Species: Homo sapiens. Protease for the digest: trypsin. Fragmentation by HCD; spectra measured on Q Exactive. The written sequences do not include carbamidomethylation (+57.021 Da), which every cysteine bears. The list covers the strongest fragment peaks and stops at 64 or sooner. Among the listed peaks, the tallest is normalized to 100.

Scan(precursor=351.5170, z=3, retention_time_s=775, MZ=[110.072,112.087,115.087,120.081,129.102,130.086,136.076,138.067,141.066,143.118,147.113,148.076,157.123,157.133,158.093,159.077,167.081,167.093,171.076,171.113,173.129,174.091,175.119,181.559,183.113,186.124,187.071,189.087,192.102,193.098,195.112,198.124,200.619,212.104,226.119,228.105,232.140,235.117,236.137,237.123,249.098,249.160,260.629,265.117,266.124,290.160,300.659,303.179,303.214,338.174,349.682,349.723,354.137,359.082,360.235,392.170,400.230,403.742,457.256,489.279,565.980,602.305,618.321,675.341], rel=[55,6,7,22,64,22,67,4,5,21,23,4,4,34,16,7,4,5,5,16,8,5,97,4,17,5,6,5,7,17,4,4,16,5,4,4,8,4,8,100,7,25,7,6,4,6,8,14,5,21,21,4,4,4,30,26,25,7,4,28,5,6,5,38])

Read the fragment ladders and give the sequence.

For precursor m/z 351.5170 and charge 3+: neutral mass 1051.529 Da.

We read the y series from the C-terminus, starting from water plus a proton (19.018):
y1 175.119: +156.101 = R
y2 303.214: +128.095 = K
y3 360.235: +57.021 = G
y4 489.279: +129.044 = E
y5 618.321: +129.042 = E
y6 675.341: +57.020 = G
Gap from the last y ion to MH+: 377.20 = an unassigned stretch

Reading, N- to C-terminus: {377.20}GEEGKR (unresolved stretches are given as masses).

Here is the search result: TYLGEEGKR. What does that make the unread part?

TYL accounts for the 377.20 gap (calc. 377.195).
Its calculated mass is 1051.530 Da, and the precursor gives 1051.529.

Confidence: confident
Fragment matches: R-NH3 immonium at 112.087 | Y immonium at 136.076 | int. LG-CO at 143.118 | y1-NH3+ at 158.093 | int. GE-CO at 159.077 | int. LG at 171.113 | y1+ at 175.119 | int. GK at 186.124 | int. GE at 187.071 | y4-H2O++ at 236.137 | a2+ at 237.123 | b2+ at 265.117 | y5-H2O++ at 300.659 | y2+ at 303.214 | y6++ at 338.174 | y3+ at 360.235 | y4+ at 489.279 | y5+ at 618.321 | y6+ at 675.341